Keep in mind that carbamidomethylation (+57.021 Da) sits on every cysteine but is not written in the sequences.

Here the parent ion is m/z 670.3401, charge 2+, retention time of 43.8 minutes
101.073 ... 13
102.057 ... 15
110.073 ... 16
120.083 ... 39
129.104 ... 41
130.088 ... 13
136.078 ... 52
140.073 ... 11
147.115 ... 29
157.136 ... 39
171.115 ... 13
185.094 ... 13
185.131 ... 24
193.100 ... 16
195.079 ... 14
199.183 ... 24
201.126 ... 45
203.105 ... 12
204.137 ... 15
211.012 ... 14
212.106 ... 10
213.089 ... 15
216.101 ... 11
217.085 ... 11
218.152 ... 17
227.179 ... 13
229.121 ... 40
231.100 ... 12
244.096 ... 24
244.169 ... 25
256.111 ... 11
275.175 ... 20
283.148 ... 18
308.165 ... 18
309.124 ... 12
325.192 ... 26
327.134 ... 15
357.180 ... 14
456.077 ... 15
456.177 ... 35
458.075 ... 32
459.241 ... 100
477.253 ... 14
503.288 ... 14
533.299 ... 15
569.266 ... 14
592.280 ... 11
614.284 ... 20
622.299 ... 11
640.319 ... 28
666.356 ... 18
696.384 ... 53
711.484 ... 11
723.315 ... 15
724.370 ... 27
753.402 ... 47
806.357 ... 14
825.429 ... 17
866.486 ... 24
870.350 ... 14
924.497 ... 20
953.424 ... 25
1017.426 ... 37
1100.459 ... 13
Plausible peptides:
#1 ETNEILYW(+15.99)AGK [fairly confident]
Modifications: oxidation on W8
Intensity explained: 36%
Organism: Carnobacterium maltaromaticum
Observed mass: 1338.666 Da
Order not fixed by the main ion series: E1-T2, N3-E4
Peaks accounted for:
147.12	y1
204.14	y2
275.18	y3
477.25	y4
640.32	y5
753.40	y6
866.49	y7
231.10	b2
129.10	y1-H2O
130.09	y1-NH3
459.24	y4-H2O
213.09	b2-H2O
327.13	b3-H2O
456.18	b4-H2O
569.27	b5-H2O
102.06	a1
203.11	a2
357.18	int(NEI)
136.08	immonium Y

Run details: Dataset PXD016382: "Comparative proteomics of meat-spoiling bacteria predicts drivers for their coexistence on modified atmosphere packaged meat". Sample details: material: bacterial cells; medium: meat simulation medium; time: exponential growth phase. The sample was digested using trypsin. MS2 spectra: HCD, acquired on Q Exactive HF-X.